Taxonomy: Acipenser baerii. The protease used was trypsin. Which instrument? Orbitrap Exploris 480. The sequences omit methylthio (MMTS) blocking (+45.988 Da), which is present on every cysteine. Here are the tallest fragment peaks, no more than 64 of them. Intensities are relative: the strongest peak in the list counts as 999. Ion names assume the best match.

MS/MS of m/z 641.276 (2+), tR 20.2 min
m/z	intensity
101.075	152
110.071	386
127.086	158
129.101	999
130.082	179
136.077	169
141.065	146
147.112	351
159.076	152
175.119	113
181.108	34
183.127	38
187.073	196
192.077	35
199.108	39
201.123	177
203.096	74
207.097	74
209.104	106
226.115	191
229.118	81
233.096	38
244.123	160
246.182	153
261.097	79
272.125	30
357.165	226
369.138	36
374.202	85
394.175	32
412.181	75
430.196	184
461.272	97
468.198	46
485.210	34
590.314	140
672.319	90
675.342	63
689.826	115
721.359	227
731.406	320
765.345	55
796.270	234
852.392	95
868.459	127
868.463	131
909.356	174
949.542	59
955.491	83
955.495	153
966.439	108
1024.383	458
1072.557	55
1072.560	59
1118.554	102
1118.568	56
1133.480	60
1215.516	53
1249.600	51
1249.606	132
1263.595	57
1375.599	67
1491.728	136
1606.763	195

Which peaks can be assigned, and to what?
147.11,y1
246.18,y2
461.27,y4
590.31,y5
721.36,y6
852.39,y7
966.44,y8
187.07,b2
129.10,y1-H2O
159.08,a2

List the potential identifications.
GEENMMESQVK (prob. 0.99)

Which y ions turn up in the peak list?
y1, y2, y4, y5, y6, y7 and y8.

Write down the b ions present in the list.
b2.

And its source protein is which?
T-complex protein 1 subunit theta (CCT8, A0AAD8G4Y2, Acipenser oxyrinchus), residues 271 to 281.

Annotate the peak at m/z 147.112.
The peak at m/z 147.112 is assigned to y1, which represents the last residue (K), charge 1+.